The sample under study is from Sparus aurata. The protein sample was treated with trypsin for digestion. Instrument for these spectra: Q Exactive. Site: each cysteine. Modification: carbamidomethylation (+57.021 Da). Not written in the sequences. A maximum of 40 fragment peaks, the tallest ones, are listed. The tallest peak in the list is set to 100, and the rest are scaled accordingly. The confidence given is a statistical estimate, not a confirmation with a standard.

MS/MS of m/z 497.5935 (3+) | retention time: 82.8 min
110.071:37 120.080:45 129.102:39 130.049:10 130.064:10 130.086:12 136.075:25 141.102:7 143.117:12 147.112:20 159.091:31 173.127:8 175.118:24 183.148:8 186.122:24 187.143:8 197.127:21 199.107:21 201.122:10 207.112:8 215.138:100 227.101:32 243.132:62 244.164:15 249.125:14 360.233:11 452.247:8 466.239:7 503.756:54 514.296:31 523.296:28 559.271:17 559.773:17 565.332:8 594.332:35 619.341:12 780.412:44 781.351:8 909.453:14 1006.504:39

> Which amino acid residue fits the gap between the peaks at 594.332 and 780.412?
The interval measures 186.080 and matches tryptophan (W), residue mass 186.079.

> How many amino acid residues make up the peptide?
Residue count: 12.

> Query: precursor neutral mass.
That works out to 1489.759 Da: (m/z − 1.00728) × 3.

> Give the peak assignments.
y1 +K 147.112
y3 +GR 360.233
y4 +Y 523.296
y5 +A 594.332
y6 +W 780.412
y7 +E 909.453
y8 +P 1006.504
y8++ 503.756
b2 +LE 243.132
y1-H2O 129.102
y1-NH3 130.086
y9-H2O++ 559.271
a2 215.138
int(EP-CO) 199.107
int(EP) 227.101
Y immonium 136.075
W immonium 159.091
y9-H2O++ M+1 559.773

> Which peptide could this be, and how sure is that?
LEIEPEWAYGRK
Probability correct: 0.99